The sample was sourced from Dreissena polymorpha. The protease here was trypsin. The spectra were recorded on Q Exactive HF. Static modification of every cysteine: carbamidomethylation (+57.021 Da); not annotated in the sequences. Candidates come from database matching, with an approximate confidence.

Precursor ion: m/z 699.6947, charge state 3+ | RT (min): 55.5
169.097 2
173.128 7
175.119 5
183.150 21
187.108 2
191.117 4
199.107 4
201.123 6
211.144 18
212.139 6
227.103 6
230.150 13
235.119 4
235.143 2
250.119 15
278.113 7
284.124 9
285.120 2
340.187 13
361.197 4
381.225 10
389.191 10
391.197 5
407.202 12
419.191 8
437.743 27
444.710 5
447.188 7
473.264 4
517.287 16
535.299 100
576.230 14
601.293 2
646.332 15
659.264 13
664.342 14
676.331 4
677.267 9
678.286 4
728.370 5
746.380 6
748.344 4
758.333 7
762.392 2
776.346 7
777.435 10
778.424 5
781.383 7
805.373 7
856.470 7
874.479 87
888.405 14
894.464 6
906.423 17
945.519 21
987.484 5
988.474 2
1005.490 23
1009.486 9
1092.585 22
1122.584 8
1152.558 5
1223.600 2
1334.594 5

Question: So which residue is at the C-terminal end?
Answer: K, that is, lysine.

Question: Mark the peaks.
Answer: 381.225 = y3; 191.117 = y3^2; 535.299 = y5; 664.342 = y6; 874.479 = y8; 437.743 = y8^2; 945.519 = y9; 473.264 = y9^2; 1092.585 = y10; 230.150 = b2; 676.331 = b6; 805.373 = b7; 906.423 = b8; 1005.490 = b9; 1152.558 = b10; 1223.600 = b11; 646.332 = y6-H2O; 856.470 = y8-H2O; 212.139 = b2-H2O; 888.405 = b8-H2O; 444.710 = b8-H2O^2; 987.484 = b9-H2O; 169.097 = internal-AP; 173.128 = internal-TV-CO; 183.150 = internal-PL-CO; 199.107 = internal-PE-CO; 201.123 = internal-TV; 211.144 = internal-PL; 227.103 = internal-PE; 235.119 = internal-PH; 284.124 = internal-PEG; 340.187 = internal-PLE; 389.191 = internal-PGPH; 447.188 = internal-PEGY; 576.230 = internal-PEGYE

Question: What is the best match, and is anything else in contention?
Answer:
1. TKPEGYETVFAPLEPGPHK | 99%